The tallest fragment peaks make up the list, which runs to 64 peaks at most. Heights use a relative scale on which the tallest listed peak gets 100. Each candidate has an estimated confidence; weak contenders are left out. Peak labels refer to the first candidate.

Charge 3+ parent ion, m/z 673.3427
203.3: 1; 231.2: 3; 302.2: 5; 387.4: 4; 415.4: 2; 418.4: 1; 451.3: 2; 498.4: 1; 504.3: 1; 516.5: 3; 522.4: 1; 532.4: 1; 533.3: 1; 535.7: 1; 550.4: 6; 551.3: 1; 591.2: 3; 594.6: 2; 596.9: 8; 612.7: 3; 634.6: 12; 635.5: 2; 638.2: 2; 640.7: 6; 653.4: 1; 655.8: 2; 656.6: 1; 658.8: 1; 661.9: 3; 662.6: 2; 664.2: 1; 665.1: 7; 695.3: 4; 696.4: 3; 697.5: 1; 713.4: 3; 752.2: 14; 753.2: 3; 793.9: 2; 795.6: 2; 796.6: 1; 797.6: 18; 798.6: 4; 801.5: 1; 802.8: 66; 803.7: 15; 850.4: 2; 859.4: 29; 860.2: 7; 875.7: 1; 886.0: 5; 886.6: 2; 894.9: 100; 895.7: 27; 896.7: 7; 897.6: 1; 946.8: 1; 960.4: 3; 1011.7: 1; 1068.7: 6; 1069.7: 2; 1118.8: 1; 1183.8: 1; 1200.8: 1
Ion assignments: 231.2 b2; 302.2 b3; 387.4 a4; 415.4 b4; 596.9 y17+++; 612.7 b12++; 634.6 y18-H2O+++; 638.2 y12++; 640.7 y18+++; 661.9 b13++; 695.3 y13++; 752.2 y14++; 795.6 y7; 796.6 y7 isotope; 802.8 y15++; 859.4 y16++; 894.9 y17++
First choice: VMAITNNSGVHVVYDSVGR [high]
Chemical formula: C86H140N26O28S
Backbone bonds with an ion: 9 of 18
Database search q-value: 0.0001
Stretches of unproven order: S8-V12, Y14-R19

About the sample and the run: Sampled organism(s): Selaginella moellendorffii. Sample details: run type: fraction series; material: green tissue; extract: native protein extract, size exclusion chromatography; fraction: SEC fraction 26. The protease here was trypsin. Data acquired on Orbitrap Fusion Lumos. Expect fragment mass errors of up to 0.5 m/z.